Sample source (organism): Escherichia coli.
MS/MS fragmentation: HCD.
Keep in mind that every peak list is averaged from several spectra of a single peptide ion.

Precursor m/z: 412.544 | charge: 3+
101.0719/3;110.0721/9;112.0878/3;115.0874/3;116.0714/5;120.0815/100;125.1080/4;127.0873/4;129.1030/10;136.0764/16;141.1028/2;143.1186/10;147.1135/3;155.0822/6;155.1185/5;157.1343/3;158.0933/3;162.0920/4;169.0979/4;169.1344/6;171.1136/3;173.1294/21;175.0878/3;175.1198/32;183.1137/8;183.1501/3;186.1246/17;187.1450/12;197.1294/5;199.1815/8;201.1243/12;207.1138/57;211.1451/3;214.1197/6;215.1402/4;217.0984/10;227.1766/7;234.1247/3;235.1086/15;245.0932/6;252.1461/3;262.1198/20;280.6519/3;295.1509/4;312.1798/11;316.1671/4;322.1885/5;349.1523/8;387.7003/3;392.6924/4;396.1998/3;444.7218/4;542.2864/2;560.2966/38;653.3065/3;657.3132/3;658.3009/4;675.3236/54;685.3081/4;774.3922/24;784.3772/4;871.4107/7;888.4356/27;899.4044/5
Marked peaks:
175.1198 y(1) +R
312.1798 y(2) +H
560.2966 y(4) +FT
280.6519 y(4)++
675.3236 y(5) +D
774.3922 y(6) +V
387.7003 y(6)++
888.4356 y(7) +N
444.7218 y(7)++
201.1243 b(2) +LS
158.0933 y(1)-NH3
295.1509 y(2)-NH3
396.1998 y(3)-NH3
542.2864 y(4)-H2O
657.3132 y(5)-H2O
871.4107 y(7)-NH3
183.1137 b(2)-H2O
173.1294 a(2)
186.1246 internal NV-CO
207.1138 internal SF-CO
214.1197 internal NV
217.0984 internal SF-H2O
234.1247 internal FN-CO
235.1086 internal SF
262.1198 internal FN
349.1523 internal SFN
110.0721 immonium H
112.0878 immonium R-NH3
120.0815 immonium F
Match: LSFNVDFTHR - 99%
Formula: C56H82N16O16
Explained intensity: 74%
Protein: Putative cellulose biosynthesis protein BcsQ (bcsQ, P37655)
Residues: 38-47
Taxon: Escherichia coli